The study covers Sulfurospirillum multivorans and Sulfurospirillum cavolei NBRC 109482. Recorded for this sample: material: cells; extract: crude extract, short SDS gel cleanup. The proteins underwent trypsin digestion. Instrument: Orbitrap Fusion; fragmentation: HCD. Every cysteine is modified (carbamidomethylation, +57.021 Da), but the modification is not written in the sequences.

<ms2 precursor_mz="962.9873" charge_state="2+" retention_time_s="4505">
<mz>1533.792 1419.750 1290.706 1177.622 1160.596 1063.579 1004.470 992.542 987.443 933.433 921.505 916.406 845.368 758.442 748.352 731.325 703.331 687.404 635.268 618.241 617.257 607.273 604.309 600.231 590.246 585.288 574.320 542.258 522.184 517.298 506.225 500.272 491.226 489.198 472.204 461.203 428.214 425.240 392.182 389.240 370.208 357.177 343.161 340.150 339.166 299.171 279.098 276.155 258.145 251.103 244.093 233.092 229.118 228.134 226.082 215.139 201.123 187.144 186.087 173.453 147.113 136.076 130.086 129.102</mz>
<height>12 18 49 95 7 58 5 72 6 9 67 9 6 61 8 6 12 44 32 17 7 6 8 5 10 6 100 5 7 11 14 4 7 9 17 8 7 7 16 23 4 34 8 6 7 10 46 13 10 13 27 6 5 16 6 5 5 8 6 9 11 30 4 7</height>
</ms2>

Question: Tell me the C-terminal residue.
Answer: Lysine, written K.

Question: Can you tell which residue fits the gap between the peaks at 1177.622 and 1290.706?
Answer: The interval measures 113.084 and matches leucine or isoleucine (L/I), residue mass 113.084.

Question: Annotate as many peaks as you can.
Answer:
129.102	y1-H2O+
130.086	y1-NH3+
136.076	immonium Y
147.113	y1+
186.087	internal NA
201.123	internal DL-CO
226.082	internal NE-H2O
228.134	internal LN
229.118	internal DL
244.093	internal NE
251.103	a2+
258.145	y2-H2O+
276.155	y2+
279.098	b2+
299.171	internal LNA
339.166	internal LNE-H2O
343.161	internal DLN
357.177	internal LNE
370.208	internal LNAA
389.240	y3+
392.182	b3+
428.214	internal ELNA
472.204	internal DLNE
489.198	b4-NH3+
500.272	y4-NH3+
506.225	b4+
517.298	y4+
574.320	y5+
607.273	a5+
617.257	b5-H2O+
618.241	b5-NH3+
635.268	b5+
687.404	y6+
731.325	b6-NH3+
748.352	b6+
758.442	y7+
845.368	b7-NH3+
916.406	b8-NH3+
921.505	y8+
933.433	b8+
987.443	b9-NH3+
992.542	y9+
1004.470	b9+
1063.579	y10+
1160.596	y11-NH3+
1177.622	y11+
1290.706	y12+
1419.750	y13+
1533.792	y14+

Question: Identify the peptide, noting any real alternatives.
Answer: YDLNELNAAYAIGQLEK [near certain]

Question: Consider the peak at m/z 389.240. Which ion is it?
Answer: The peak at m/z 389.240 is y3+: the last 3 residues (LEK), charge 1+.

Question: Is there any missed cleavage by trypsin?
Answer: Zero missed sites.